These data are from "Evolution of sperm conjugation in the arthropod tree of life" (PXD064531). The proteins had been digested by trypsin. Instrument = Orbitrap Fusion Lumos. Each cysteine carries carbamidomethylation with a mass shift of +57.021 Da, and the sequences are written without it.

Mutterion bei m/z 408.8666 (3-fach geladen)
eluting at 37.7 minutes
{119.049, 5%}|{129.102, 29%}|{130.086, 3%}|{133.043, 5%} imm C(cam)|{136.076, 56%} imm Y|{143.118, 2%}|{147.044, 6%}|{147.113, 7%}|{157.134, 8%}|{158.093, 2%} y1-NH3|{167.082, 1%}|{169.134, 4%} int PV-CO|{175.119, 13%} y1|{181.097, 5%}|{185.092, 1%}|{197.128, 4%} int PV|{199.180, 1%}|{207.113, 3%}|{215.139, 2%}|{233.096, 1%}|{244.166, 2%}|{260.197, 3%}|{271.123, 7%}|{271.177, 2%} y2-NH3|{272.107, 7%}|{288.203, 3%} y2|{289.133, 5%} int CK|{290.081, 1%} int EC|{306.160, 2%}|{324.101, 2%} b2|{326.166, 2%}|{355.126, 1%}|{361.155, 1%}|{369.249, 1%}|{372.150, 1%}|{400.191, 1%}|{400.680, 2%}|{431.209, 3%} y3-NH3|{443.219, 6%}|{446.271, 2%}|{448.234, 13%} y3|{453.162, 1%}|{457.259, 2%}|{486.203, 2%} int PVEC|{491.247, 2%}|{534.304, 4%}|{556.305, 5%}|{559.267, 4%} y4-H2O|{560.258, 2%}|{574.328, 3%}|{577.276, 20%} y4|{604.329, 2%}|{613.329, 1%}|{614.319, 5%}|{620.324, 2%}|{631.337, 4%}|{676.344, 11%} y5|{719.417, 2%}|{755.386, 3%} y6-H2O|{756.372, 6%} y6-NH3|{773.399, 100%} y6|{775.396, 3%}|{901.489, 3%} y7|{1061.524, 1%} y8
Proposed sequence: YCKPVECIR
Chance of being right: 0.99
Competing matches: none in contention
Modifications: only the fixed ones
Elemental formula: C52H85N15O15S2
Calculated monoisotopic mass: 1223.5791 Da
Mass error: -0.9 ppm
Matched intensity: 63%
Observed mass: 1223.578 Da
Residues whose order the peaks leave open: none